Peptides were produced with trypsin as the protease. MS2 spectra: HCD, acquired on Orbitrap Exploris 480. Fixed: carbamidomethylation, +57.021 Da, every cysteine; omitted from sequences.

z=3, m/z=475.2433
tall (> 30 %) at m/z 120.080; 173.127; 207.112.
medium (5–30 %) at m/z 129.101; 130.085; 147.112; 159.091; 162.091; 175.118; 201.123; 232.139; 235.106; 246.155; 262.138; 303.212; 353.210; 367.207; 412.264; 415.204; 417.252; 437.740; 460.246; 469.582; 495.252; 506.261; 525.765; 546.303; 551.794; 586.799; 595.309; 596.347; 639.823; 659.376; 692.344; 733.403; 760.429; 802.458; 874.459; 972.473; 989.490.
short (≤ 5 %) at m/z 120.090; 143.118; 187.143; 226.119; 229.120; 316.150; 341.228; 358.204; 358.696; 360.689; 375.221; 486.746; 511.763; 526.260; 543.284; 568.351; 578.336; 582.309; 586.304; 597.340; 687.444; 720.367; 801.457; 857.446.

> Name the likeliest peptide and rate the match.
1. SFSLDNTLENKR | confident

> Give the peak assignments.
immonium F at 120.08; internal-SL-CO at 173.13; y1 at 175.12; internal-SL at 201.12; a2 at 207.11; b2 at 235.11; y2 at 303.21; internal-SLD at 316.15; y3 at 417.25; y7^2 at 437.74; y8-NH3^2 at 486.75; y8^2 at 495.25; y9-NH3^2 at 543.28; y4 at 546.30; y9^2 at 551.79; y10-H2O^2 at 586.30; y10-NH3^2 at 586.80; y10^2 at 595.31; y5 at 659.38; y6 at 760.43; y7-NH3 at 857.45; y7 at 874.46; y8-NH3 at 972.47; y8 at 989.49